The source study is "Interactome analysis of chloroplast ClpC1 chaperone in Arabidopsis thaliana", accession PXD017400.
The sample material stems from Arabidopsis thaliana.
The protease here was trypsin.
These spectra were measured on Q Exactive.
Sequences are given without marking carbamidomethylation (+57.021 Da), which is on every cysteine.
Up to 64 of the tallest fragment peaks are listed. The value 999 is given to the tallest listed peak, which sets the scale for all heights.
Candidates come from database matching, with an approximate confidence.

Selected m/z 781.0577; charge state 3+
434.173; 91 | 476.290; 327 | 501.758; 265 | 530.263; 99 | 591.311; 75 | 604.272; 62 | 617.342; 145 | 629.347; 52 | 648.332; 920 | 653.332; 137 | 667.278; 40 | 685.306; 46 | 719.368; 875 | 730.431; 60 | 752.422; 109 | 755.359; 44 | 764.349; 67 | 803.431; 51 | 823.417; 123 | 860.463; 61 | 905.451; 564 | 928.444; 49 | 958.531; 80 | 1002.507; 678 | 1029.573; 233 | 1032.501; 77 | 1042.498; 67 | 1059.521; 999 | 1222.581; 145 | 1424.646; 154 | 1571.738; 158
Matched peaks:
- y4+, 476.290
- y5+ +D, 591.311
- y6+ +G, 648.332
- y7+ +A, 719.368
- y8+ +W, 905.451
- y9+ +P, 1002.507
- y9++, 501.758
- y10+ +G, 1059.521
- y10++, 530.263
- y11+ +Y, 1222.581
- y13+ +DS, 1424.646
- y14+ +F, 1571.738
- y10-NH3+, 1042.498
- b8-H2O+, 752.422
Top hit: GTAILNTVFDSYGPWAGDISTR (0.90)
Mods: none; Chemical formula: C105H157N27O34; Monoisotopic mass: 2340.1386 Da; Precursor error: +5.4 ppm; Bonds covered: 10 of 21; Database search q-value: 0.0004